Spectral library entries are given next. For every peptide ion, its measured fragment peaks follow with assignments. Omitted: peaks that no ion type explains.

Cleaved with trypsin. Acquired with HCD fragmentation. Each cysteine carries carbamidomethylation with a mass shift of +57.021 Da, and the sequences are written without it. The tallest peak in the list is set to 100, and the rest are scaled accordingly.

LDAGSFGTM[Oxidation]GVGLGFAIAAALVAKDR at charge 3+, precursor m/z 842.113
175.118 54 y1
177.101 8 internal FG-CO
185.128 13 internal AI
187.070 9 internal DA
200.138 24 internal AK
201.123 17 a2
205.097 9 internal FG
216.097 8 internal AGS
228.134 17 internal GLG
229.117 26 b2
235.106 8 internal SF
244.091 9 internal DAG
244.128 38 internal KD
276.135 11 internal GFA
290.145 12 y2
418.242 14 y3
426.199 9 b5-H2O
457.772 11 y9²⁺
489.277 30 y4
588.347 31 y5
591.274 8 b6
701.432 32 y6
736.931 11 y15²⁺
772.467 39 y7
814.977 14 y17²⁺
914.540 100 y9
1027.628 39 y10
1098.661 44 y11
1245.734 20 y12
1302.750 52 y13
1472.853 40 y15
Match confidence: 99%

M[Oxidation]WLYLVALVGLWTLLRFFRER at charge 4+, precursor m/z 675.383
213.159 17 internal LV
249.159 74 internal LY-CO
270.123 21 b2-CH4SO
277.154 68 internal LY
284.196 22 internal LVA
306.126 71 a2
334.121 58 b2
376.222 11 internal YLV
383.206 18 b3-CH4SO
390.238 13 internal LYL
447.204 55 b3
447.259 9 internal YLVA
564.994 10 y13³⁺
565.329 12 y13³⁺ iso1
610.268 9 b4
619.360 10 y9²⁺
626.367 7 y15³⁺
659.377 17 parent-CH4SO⁴⁺
659.630 10 parent-CH4SO⁴⁺ iso1
712.399 25 y10²⁺
723.347 11 b5
758.422 9 b6-CH4SO
760.429 8 y11-NH3²⁺
768.940 23 y11²⁺
788.448 9 y12-H2O²⁺
788.944 29 y12-NH3²⁺
789.444 32 y12-NH3²⁺ iso1
797.453 100 y12²⁺
822.419 8 b6
829.456 13 b7-CH4SO
838.476 21 y13-NH3²⁺
846.986 70 y13²⁺
893.453 8 b7
895.018 10 y14-NH3²⁺
895.513 12 y14-NH3²⁺ iso1
903.528 36 y14²⁺
930.043 7 y15-H2O²⁺
930.536 21 y15-NH3²⁺
939.047 73 y15²⁺
980.070 12 y16-NH3²⁺
988.581 49 y16²⁺
1045.125 16 y17²⁺
Match confidence: 90%
Could also be: MW[Oxidation]LYLVALVGLWTLLRFFRER, probability 5%